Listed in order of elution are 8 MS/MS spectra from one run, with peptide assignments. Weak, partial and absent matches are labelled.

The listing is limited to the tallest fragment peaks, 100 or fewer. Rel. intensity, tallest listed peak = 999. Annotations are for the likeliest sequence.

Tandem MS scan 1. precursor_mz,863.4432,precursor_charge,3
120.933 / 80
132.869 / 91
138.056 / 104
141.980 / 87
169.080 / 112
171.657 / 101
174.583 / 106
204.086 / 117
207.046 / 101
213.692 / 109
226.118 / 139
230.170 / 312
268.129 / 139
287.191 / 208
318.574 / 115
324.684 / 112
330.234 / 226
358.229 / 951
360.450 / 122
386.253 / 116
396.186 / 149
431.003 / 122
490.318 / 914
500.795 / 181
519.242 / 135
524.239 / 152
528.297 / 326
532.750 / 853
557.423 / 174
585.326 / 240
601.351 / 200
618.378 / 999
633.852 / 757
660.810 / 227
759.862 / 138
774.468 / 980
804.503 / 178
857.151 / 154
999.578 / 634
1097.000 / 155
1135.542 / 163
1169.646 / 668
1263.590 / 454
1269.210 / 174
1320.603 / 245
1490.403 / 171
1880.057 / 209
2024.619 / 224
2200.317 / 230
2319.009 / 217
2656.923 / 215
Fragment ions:
226.118,int. PQ
230.170,intact tag
268.129,int. GPP[Oxidation]
287.191,b1+
330.234,a2+
358.229,b2+
396.186,int. QGPP[Oxidation]
490.318,y3+
585.326,y10++
601.351,y4-NH3+
618.378,y4+
633.852,y11++
774.468,y6+
999.578,y8+
1169.646,y10+
Peptide call: [TMT6plex]-GAPGPDGNNGAQGPP[Oxidation]GPQGVQGGK[TMT6plex] (prob. 35%)

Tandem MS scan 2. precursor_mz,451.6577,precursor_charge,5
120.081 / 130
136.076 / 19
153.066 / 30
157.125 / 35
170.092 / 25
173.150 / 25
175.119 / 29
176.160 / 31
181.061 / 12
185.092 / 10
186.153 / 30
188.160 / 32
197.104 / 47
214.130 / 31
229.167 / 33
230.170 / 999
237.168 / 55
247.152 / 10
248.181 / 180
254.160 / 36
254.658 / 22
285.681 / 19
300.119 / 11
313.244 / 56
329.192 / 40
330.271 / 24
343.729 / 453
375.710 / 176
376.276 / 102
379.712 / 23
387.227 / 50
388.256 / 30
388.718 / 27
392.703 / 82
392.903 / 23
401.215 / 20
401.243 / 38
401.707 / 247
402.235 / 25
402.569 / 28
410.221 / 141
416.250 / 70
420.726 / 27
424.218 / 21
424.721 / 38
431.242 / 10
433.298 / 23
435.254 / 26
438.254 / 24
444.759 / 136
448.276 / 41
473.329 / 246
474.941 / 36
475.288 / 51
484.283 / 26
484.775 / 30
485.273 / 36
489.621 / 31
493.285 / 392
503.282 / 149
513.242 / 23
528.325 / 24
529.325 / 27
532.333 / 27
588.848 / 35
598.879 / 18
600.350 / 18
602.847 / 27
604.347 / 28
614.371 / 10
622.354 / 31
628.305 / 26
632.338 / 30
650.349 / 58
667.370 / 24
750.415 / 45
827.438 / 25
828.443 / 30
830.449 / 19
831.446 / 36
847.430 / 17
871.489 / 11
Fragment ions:
120.081,imm. F
230.170,intact tag
237.168,y2++
300.119,int. PSD
329.192,y7+++
343.729,y4++
376.276,y1+
388.256,a1+
401.243,y5++
416.250,b1+
444.759,y6++
448.276,y8+++
473.329,y2+
475.288,a2+
484.283,y7-H2O++
484.775,y7-NH3++
485.273,b2-H2O+
493.285,y7++
503.282,b2+
513.242,int. PSDGR
622.354,a3+
632.338,b3-H2O+
650.349,b3+
847.430,b5-CH4SO+
871.489,y6-NH3+
Peptide call: [TMT6plex]-WSFM[Oxidation]NK[TMT6plex]PSDGRPK[TMT6plex] picked at isotope +1 (prob. 90%)
PTMs: a TMT 6/10/11-plex tag on the N-terminus, oxidation on M4, a TMT 6/10/11-plex tag on K6 and a TMT 6/10/11-plex tag on K13
Intensity explained: 59%
Residues the ladder does not order: M4-N5, G10-R11

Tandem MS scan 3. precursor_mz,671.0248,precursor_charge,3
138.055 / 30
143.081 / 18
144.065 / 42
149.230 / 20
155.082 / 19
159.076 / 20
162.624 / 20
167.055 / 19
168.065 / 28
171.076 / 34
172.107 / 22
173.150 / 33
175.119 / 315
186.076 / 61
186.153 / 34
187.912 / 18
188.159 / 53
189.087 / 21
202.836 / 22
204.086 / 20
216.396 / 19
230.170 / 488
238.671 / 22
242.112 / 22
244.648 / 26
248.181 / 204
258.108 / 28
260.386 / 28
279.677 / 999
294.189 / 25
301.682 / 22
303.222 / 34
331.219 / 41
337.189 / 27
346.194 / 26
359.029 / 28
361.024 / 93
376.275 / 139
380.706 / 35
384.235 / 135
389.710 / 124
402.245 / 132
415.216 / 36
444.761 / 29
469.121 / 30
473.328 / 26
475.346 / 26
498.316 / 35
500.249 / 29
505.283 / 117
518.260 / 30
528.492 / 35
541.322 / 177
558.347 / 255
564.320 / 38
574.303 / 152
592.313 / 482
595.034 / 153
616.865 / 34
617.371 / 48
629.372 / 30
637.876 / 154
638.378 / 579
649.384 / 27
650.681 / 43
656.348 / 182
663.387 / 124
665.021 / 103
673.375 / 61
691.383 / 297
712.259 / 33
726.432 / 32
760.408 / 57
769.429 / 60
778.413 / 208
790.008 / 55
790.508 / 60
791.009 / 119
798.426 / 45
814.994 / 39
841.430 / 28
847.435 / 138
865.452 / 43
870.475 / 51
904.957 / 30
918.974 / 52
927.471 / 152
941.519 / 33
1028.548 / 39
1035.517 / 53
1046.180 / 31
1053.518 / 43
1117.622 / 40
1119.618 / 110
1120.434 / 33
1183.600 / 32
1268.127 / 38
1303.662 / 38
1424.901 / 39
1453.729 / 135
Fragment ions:
159.076,int. SA
171.076,int. ST-H2O
175.119,y1+
189.087,int. ST
230.170,intact tag
279.677,y5++
303.222,a1+
331.219,b1+
337.189,y6++
384.235,int. GGLR
505.283,b3+
541.322,y5-NH3+
558.347,y5+
564.320,a4+
574.303,b4-H2O+
592.313,b4+
656.348,y6-NH3+
663.387,a5+
665.021,p-H2O+++
673.375,y6+
691.383,b5+
760.408,b6-H2O+
769.429,y7-NH3+
778.413,b6+
847.435,b7-H2O+
865.452,b7+
870.475,y8-NH3+
918.974,b17++
941.519,y9-NH3+
1028.548,y10-NH3+
1035.517,b9-H2O+
1053.518,b9+
1303.662,y13-NH3+
1453.729,b13+
Peptide call: [TMT6plex]-TSSSVSSTSATIN[Deamidated]GGLRR (prob. 99%)
PTMs: a TMT 6/10/11-plex tag on the N-terminus and deamidation on N13
Error: -0.9 ppm
Intensity explained: 58%
Residues the ladder does not order: T8-S9, A10-I12, G14-R17

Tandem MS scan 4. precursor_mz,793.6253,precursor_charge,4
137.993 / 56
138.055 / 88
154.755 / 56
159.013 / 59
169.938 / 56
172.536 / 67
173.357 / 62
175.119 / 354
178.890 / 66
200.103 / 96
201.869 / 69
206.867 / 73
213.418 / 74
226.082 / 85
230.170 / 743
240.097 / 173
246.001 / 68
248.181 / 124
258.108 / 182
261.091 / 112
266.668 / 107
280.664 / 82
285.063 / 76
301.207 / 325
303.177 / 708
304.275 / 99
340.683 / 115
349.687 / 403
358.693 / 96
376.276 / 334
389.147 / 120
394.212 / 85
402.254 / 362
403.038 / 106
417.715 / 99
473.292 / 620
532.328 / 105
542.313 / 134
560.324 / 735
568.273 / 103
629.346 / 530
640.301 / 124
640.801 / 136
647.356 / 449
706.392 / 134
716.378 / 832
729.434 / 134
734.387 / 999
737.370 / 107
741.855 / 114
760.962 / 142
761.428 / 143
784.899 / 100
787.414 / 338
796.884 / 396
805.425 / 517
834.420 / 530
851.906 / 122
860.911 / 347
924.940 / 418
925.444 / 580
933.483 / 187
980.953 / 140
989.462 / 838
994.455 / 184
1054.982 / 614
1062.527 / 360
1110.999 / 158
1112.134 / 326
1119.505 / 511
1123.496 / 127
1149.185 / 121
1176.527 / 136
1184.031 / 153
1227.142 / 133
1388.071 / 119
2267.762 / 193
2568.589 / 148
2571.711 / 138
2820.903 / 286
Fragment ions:
175.119,y1+
200.103,int. AQ
230.170,intact tag
240.097,int. QE-H2O
258.108,int. QE
261.091,int. EM
301.207,b1+
303.177,y2+
389.147,int. QEM
402.254,b2+
417.715,y7++
473.292,b3+
532.328,a4+
542.313,b4-H2O+
560.324,b4+
629.346,b5-H2O+
640.301,y10++
640.801,y10++ 13C
647.356,b5+
706.392,a6+
716.378,b6-H2O+
734.387,b6+
737.370,y6+
787.414,b7-H2O+
796.884,y13++
805.425,b7+
834.420,y7+
851.906,y14-H2O++
860.911,y14++
924.940,y15++
925.444,y15++ 13C
933.483,b8+
980.953,y16-NH3++
989.462,y16++
994.455,y8+
1054.982,y17++
1062.527,b9+
1110.999,y18-NH3++
1119.505,y18++
1123.496,y9+
Peptide call: [TMT6plex]-ATASSSAQEMEQQLAEREC[Carbamidomethyl]PPHAEQR picked at isotope +1 (prob. 99%)
PTMs: a TMT 6/10/11-plex tag on the N-terminus and carbamidomethylation on C19
Intensity explained: 74%
Residues the ladder does not order: L14-E16, P21-E24

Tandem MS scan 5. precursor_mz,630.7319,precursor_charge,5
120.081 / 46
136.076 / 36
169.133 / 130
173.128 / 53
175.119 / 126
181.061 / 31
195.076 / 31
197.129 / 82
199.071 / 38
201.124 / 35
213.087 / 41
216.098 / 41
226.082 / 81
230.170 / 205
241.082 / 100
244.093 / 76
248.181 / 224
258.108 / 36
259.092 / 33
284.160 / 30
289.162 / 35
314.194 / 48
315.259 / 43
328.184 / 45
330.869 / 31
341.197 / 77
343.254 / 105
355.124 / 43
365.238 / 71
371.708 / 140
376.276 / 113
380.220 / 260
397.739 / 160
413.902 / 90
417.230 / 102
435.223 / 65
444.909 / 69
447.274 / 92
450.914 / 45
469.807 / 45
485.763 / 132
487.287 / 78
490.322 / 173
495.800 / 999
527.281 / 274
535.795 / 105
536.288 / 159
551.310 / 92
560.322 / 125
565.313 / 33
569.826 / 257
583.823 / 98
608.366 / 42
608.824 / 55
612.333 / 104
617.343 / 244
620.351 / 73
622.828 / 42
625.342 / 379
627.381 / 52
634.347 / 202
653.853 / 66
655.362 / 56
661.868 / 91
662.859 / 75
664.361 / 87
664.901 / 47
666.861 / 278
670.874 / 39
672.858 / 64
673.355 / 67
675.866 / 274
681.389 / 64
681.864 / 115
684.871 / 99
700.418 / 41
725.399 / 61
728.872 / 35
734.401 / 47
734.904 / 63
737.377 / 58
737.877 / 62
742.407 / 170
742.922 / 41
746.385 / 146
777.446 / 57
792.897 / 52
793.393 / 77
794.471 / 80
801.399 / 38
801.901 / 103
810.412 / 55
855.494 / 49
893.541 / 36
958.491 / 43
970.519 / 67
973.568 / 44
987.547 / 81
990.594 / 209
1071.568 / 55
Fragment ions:
120.081,imm. F
136.076,imm. Y
175.119,y1+
230.170,intact tag
314.194,b3++
315.259,a1+
343.254,b1+
371.708,b4++
485.763,b6++
490.322,b2+
627.381,b3+
742.407,b4+
855.494,b5+
970.519,b6+
Peptide call: [TMT6plex]-IFHDLDM[Oxidation]LTTVQEENEPVIYNRAR picked at isotope +1 (prob. 30%) / [TMT6plex]-IFHDLDMLTTVQEENEP[Oxidation]VIYNRAR picked at isotope +1 (prob. 15%)

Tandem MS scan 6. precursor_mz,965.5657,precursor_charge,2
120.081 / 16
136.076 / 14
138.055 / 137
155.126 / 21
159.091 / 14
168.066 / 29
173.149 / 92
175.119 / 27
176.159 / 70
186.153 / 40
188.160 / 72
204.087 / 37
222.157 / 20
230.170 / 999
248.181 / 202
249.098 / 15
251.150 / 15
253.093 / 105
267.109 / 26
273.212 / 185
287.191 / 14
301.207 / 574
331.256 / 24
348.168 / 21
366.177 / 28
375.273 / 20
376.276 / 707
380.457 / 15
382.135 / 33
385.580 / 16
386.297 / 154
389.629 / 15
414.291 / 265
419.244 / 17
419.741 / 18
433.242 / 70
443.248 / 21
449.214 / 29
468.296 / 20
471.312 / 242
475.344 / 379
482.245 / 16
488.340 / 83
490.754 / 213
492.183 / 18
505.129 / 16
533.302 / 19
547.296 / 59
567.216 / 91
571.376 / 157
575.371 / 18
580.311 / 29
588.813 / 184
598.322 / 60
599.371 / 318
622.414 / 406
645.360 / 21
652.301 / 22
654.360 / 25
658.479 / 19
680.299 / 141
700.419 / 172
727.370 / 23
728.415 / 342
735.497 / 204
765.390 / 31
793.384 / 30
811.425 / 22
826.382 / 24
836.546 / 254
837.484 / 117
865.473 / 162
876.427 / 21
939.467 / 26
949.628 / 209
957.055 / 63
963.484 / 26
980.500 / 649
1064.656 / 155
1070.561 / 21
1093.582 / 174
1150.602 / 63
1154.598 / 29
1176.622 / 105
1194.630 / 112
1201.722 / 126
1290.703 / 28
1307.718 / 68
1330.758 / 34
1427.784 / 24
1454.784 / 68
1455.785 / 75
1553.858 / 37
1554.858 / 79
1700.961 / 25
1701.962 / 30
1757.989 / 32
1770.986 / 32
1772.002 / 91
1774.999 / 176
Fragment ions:
120.081,imm. F
230.170,intact tag
249.098,int. EH-H2O
253.093,int. HD
267.109,int. EH
273.212,a1+
301.207,b1+
366.177,int. HDI
376.276,y1+
382.135,int. EHD
386.297,a2+
414.291,b2+
433.242,b6++
443.248,int. DITL
471.312,b3+
475.344,y2+
482.245,b7-NH3++
490.754,b7++
547.296,b8++
571.376,a4+
588.813,b9-H2O++
599.371,b4+
622.414,y3+
645.360,b10-H2O++
654.360,b10++
700.419,a5+
728.415,b5+
735.497,y4+
836.546,y5+
865.473,b6+
949.628,y6+
980.500,b7+
1064.656,y7+
1093.582,b8+
1176.622,b9-H2O+
1194.630,b9+
1201.722,y8+
1307.718,b10+
1330.758,y9+
1454.784,b11+
1455.785,b11+ 13C
1553.858,b12+
1554.858,b12+ 13C
Peptide call: [TMT6plex]-ALGQEHDITLFVK[TMT6plex] picked at isotope +1 (prob. 99%)
PTMs: a TMT 6/10/11-plex tag on the N-terminus and a TMT 6/10/11-plex tag on K13
Intensity explained: 77%
Residues the ladder does not order: none

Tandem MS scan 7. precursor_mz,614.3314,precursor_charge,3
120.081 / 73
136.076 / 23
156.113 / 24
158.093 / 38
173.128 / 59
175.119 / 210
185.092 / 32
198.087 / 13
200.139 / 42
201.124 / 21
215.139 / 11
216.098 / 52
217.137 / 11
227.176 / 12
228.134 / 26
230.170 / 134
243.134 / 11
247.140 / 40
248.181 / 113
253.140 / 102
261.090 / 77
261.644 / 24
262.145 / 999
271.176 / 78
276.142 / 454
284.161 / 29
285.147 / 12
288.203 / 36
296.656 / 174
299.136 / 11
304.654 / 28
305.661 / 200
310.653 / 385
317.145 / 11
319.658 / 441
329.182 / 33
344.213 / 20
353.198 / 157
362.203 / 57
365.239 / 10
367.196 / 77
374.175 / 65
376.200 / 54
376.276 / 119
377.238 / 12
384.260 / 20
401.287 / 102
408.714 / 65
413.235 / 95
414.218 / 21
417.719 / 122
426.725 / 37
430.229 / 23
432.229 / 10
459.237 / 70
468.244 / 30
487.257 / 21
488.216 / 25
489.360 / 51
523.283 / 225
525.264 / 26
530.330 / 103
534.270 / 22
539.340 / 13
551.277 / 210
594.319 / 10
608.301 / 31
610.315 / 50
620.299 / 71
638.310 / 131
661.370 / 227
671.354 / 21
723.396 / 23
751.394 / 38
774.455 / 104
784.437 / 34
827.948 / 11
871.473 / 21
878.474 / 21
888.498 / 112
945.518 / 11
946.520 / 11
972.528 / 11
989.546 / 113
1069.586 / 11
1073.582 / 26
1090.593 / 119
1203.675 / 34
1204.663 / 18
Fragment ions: no ion series assigned
Peptide call: no peptide assigned

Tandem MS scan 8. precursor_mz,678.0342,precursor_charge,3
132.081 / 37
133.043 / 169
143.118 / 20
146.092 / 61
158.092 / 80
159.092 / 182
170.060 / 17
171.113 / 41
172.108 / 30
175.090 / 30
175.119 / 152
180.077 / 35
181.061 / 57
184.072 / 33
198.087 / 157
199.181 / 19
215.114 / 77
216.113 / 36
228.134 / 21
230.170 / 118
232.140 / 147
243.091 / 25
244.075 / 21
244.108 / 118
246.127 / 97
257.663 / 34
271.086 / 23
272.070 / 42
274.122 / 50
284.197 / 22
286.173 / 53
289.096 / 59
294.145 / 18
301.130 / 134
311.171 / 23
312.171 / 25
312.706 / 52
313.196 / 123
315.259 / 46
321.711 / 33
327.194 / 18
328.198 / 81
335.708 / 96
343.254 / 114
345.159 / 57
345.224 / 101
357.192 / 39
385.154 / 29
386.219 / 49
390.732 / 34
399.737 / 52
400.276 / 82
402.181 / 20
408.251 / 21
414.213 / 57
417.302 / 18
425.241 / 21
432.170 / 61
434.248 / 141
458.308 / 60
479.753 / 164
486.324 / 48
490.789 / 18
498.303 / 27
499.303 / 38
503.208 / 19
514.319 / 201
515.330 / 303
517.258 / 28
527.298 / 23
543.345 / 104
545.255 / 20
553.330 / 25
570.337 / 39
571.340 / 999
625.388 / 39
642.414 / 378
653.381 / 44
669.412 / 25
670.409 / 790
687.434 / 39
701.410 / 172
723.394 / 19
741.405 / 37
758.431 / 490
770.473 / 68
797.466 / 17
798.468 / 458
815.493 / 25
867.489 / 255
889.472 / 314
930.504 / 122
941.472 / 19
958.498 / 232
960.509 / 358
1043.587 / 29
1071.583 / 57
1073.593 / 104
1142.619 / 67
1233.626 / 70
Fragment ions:
133.043,imm. C(cam)
143.118,int. GL-CO
158.092,y1-NH3+
159.092,imm. W
171.113,int. GL
175.119,y1+
215.114,y2-NH3+
216.113,int. GW-CO
228.134,int. VQ
230.170,intact tag
232.140,y2+
244.108,int. GW
246.127,int. C[Carbamidomethyl]L-CO
274.122,int. C[Carbamidomethyl]L
284.197,int. GLL
289.096,int. QC[Carbamidomethyl]
301.130,int. GWG
315.259,a1+
328.198,y3-NH3+
343.254,b1+
345.159,int. C[Carbamidomethyl]LA
345.224,y3+
357.192,int. WGL
400.276,b2+
402.181,int. QC[Carbamidomethyl]L
414.213,int. GWGL
432.170,int. MGWG
458.308,y4+
486.324,a3+
498.303,y5-NH3+
514.319,b3+
515.330,y5+
543.345,a4+
553.330,b4-H2O+
571.340,b4+
642.414,a5+
653.381,b5-NH3+
670.409,b5+
701.410,y6+
741.405,y7-NH3+
758.431,y7+
770.473,a6+
798.468,b6+
889.472,y8+
930.504,a7+
941.472,b7-NH3+
958.498,b7+
960.509,y9+
1043.587,a8+
1071.583,b8+
1073.593,y10+
1142.619,b9+
1233.626,y11+
Peptide call: [TMT6plex]-LGNGVQC[Carbamidomethyl]LAMGWGLLGR picked at isotope +1 (prob. 99%)
PTMs: a TMT 6/10/11-plex tag on the N-terminus and carbamidomethylation on C7
Intensity explained: 78%
Residues the ladder does not order: none

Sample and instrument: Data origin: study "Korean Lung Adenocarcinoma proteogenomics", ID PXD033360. Sampled organism(s): Homo sapiens. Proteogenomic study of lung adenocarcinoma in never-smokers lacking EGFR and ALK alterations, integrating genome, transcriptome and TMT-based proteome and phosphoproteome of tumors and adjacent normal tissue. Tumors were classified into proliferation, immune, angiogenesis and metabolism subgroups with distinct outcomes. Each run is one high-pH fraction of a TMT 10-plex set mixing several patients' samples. Conditions of this sample: material: lung tissue; clinical group: never-smoker lung adenocarcinoma without EGFR or ALK alteration; extract: tryptic peptides, high-pH reversed-phase fraction, global proteome; fraction: 4. Peptides were produced with trypsin as the protease. Fragment spectra were generated by HCD and measured on Q Exactive.